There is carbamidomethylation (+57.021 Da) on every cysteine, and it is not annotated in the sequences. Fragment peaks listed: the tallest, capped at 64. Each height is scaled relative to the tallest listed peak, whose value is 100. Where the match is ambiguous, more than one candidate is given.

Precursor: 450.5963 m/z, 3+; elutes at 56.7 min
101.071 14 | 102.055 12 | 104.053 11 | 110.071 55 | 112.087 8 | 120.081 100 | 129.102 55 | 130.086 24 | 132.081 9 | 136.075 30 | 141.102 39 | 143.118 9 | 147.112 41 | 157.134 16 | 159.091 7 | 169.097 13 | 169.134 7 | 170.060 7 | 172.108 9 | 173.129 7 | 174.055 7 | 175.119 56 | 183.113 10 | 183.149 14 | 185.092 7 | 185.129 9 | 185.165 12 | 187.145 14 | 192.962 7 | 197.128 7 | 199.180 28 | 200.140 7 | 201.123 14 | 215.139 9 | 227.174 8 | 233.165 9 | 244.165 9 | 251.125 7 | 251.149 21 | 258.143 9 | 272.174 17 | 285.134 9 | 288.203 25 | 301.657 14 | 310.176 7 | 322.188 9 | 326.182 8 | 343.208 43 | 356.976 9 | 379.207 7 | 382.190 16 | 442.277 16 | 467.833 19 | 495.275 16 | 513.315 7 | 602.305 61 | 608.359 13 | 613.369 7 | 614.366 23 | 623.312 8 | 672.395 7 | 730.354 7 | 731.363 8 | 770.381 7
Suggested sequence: LHMLLQTAVPAR, 0.99
Cleavages seen: 9 of 11
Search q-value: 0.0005
Protein: Neurobeachin-like protein 2 (NBEAL2, Q6ZNJ1)
Organism: Homo sapiens
Order not fixed by the main ion series: L1-H2, P10-A11
Annotated peaks:
101.071 immonium Q
104.053 immonium M
110.071 immonium H
112.087 immonium R-NH3
172.108 y3^2
175.119 y1
251.149 b2
326.182 y3-NH3
343.208 y3
382.190 b3
442.277 y4
495.275 b4
513.315 y5
608.359 b5
614.366 y6

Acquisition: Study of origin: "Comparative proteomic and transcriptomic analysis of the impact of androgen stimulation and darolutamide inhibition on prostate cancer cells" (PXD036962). Sample source (organism): Homo sapiens. Conditions of this sample: strain: VCaP; material: prostate cancer cell line. Enzyme: trypsin. The spectra come from Q Exactive Plus, and fragmentation was by HCD.